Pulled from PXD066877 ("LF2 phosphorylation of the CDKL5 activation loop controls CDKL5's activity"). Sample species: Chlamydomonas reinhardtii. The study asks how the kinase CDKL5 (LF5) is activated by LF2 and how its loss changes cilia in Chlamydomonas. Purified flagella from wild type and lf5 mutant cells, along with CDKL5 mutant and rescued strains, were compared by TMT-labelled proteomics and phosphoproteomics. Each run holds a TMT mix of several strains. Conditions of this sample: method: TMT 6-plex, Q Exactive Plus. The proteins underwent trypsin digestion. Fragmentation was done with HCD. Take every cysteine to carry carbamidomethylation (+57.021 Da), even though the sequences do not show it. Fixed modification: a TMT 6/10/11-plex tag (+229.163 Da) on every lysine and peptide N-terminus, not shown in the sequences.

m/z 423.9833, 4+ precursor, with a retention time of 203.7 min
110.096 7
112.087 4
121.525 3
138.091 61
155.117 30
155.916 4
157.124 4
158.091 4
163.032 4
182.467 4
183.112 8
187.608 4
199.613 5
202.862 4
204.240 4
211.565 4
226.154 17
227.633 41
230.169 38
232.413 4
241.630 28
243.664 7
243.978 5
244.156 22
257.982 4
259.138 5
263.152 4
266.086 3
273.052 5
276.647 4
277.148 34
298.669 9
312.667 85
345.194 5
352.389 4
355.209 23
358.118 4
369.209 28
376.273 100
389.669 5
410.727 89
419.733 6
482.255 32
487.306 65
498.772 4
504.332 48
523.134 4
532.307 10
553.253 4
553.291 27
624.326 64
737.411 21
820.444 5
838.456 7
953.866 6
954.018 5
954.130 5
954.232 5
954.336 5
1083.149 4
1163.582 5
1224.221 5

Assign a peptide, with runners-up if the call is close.
DHAALTAS[Phospho]IQK - highly likely, 90% or DHAALT[Phospho]ASIQK - less likely, 5%
Localization is not certain.

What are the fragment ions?
376.273: y1 | 410.727: b6-H2O 2+ | 312.667: b4 2+ | 487.306: y2-NH3 | 624.326: b4 | 504.332: y2 | 230.169: intact tag | 277.148: b3 2+ | 482.255: b2 | 369.209: b5 2+ | 241.630: b2 2+ | 553.291: b3 | 244.156: y2-NH3 2+ | 737.411: b5 | 838.456: b6 | 419.733: b6 2+ | 820.444: b6-H2O | 345.194: b1

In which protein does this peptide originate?
Flagellar associated protein (CHLRE_03g145387v5, A0A2K3DV98), residues 79 to 89.

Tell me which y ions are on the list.
y1 and y2.